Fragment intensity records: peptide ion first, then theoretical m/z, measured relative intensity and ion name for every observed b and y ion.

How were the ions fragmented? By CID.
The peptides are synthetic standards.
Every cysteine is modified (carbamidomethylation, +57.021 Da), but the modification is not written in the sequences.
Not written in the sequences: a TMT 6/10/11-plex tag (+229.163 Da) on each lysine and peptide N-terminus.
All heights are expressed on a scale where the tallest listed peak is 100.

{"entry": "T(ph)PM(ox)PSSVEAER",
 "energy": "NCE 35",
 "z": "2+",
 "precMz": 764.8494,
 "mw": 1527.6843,
 "mass": [375.1987, 411.1842, 504.2412, 559.7610, 603.3097, 655.2724, 690.3417, 874.4265, 1118.5146, 1154.5002, 1354.5800],
 "rel_int": [6, 51, 2, 2, 2, 14, 4, 23, 100, 3, 5],
 "label": ["y3", "b1", "y4", "y10^2+", "y5", "b3", "y6", "y8", "y10", "b8", "b10"]}

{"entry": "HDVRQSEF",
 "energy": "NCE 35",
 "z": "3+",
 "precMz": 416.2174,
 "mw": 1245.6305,
 "mass": [166.0863, 241.6317, 291.1659, 295.1288, 333.6639, 367.2291, 369.2164, 382.1609, 383.1981, 433.2457, 440.7116, 476.7617, 482.2561, 510.2195, 541.2830, 666.3206],
 "rel_int": [20, 3, 2, 1, 2, 16, 4, 3, 3, 3, 1, 7, 8, 2, 100, 3],
 "label": ["y1", "b2^2+", "b3^2+", "y2", "y5^2+", "b1", "b4^2+", "y3", "y6^2+", "b5^2+", "y7^2+", "b6^2+", "b2", "y4", "b7^2+", "y5"]}

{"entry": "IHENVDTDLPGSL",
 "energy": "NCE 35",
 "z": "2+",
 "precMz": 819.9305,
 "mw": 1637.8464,
 "mass": [373.2082, 469.2507, 480.3132, 486.2922, 577.2880, 609.3558, 633.8300, 682.3564, 702.3668, 710.8671, 723.3987, 754.3831, 937.4941, 1038.5417, 1153.5687, 1266.6527],
 "rel_int": [47, 1, 2, 8, 38, 2, 32, 10, 3, 10, 4, 22, 7, 3, 16, 100],
 "label": ["y4", "b6^2+", "b2", "y5", "b8^2+", "b3", "b9^2+", "b10^2+", "y7", "b11^2+", "b4", "b12^2+", "b6", "b7", "b8", "b9"]}